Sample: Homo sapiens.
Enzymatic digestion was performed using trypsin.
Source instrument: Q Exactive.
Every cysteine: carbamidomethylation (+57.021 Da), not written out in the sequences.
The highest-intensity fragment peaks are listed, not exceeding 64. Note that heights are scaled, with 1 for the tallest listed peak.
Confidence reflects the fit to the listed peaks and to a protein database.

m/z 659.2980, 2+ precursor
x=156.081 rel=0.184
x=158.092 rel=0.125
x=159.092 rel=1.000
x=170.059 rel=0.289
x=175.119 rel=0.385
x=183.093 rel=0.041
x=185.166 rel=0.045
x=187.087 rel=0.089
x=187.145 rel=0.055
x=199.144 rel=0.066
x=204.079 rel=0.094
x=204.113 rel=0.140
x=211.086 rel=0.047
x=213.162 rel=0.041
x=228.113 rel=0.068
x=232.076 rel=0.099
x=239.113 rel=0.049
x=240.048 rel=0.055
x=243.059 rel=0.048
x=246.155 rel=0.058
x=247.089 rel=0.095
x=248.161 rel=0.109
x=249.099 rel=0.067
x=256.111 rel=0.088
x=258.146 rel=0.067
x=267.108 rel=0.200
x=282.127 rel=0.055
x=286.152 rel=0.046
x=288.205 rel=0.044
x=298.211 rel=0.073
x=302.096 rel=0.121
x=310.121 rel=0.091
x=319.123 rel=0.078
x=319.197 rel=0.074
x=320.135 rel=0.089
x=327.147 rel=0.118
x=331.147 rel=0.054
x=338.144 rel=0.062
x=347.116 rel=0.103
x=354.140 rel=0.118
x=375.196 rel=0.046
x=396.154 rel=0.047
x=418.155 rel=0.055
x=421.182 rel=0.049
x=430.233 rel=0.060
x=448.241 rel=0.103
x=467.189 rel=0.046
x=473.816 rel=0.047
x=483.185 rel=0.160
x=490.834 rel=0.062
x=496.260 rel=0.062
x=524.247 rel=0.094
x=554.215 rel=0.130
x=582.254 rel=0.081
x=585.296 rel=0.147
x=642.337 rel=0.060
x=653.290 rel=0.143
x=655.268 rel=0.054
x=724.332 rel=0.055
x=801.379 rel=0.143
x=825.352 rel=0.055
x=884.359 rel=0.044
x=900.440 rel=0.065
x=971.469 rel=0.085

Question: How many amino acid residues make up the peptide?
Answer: 11 residues in total.

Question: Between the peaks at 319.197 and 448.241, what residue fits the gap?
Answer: The gap equals 129.044 and corresponds to glutamate (E), which has a residue mass of 129.043.

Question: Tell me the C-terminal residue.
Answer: The residue is lysine (K).

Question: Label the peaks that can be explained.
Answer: 248.161 (y_2 +TK), 319.197 (y_3 +A), 448.241 (y_4 +E), 585.296 (y_5 +H), 801.379 (y_7 +SE), 900.440 (y_8 +V), 971.469 (y_9 +A), 347.116 (b_2 +WC), 418.155 (b_3 +A), 430.233 (y_4-H2O), 319.123 (a_2), 258.146 (AVS internal), 320.135 (HEA-H2O internal), 338.144 (HEA internal), 354.140 (SEH internal), 396.154 (EHE internal), 467.189 (EHEA internal), 483.185 (SEHE internal), 159.092 (imm W)

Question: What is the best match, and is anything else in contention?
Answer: WCAVSEHEATK
How sure: 99%